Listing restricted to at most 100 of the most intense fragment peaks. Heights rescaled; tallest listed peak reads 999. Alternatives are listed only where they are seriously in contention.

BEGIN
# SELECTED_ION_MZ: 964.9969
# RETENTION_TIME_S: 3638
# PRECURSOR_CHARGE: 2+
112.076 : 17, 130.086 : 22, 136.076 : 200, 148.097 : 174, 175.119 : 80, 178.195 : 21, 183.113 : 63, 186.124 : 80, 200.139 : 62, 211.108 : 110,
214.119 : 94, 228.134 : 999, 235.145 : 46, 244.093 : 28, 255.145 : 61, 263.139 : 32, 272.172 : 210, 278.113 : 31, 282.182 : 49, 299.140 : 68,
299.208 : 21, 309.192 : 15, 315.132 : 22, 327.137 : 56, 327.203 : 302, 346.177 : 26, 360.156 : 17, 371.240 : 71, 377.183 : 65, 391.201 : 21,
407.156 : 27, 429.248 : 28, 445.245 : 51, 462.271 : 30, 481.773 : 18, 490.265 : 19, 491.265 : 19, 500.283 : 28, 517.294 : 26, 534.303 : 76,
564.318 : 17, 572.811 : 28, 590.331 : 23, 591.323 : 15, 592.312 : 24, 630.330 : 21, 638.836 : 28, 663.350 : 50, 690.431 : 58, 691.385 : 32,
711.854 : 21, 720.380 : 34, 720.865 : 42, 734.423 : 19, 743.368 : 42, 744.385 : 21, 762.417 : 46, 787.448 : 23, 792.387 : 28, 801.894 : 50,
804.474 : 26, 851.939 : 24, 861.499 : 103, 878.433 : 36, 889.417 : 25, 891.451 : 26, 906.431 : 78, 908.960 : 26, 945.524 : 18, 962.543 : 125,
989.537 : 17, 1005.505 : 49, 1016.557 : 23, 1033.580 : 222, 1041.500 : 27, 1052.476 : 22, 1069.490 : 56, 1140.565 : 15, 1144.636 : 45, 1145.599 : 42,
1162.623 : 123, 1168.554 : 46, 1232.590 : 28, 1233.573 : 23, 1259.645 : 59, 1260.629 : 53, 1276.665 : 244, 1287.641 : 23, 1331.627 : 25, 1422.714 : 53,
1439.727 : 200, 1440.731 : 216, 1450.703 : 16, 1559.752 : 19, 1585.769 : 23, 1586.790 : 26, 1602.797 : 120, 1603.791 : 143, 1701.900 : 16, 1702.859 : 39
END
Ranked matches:
- INVYYNEATGNK[Dimethyl]YVPR - 90%
Calculated monoisotopic mass: 1927.9792 Da
Error: +0.0 ppm
Matched intensity: 74%
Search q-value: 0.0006
Protein: Tubulin beta-2B chain (Tubb2b, Q9CWF2)
Location: 47-62
Protein's organism: Mus musculus
Peak annotations: y1 (175.12), y2 (272.17), y3 (371.24), y4 (534.30), y5 (690.43), y6 (804.47), y7 (861.50), y8 (962.54), y8++ (481.77), y9 (1033.58), y9++ (517.29), y10 (1162.62), y11 (1276.67), y11++ (638.84), y12 (1439.73), y13 (1602.80), y13++ (801.89), b2 (228.13), b3 (327.20), b4 (490.27), y2-NH3 (255.15), y6-NH3 (787.45), y8-NH3 (945.52), y9-NH3 (1016.56), y10-NH3 (1145.60), y10-H2O++ (572.81), y11-NH3 (1259.65), y12-NH3 (1422.71), y12-NH3++ (711.85), y13-NH3 (1585.77), b2-NH3 (211.11), b3-H2O (309.19), a2 (200.14), a3 (299.21), a4 (462.27), int NV-CO (186.12), int NV (214.12), int VY-CO (235.15), int NE (244.09), int VY (263.14), int YN (278.11), int YY-CO (299.14), int NEA (315.13), int YY (327.14), int NVY (377.18), int YNE (407.16), int TGNK[Dimethyl] (429.25), int GNK[Dimethyl]Y (491.27), Y immonium (136.08), y12 13C (1440.73), y13 13C (1603.79)

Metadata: Organism of origin: Mus musculus. Recorded for this sample: strain: C57BL/6; material: primary cortical neurons (embryonic, 7 days in vitro); medium: neurobasal medium with B27; extract: N-terminal peptide enrichment (TAILS); fraction: fraction 2. Proteolysis: trypsin. The peptide ions were fragmented by HCD; the mass spectrometer was LTQ Orbitrap.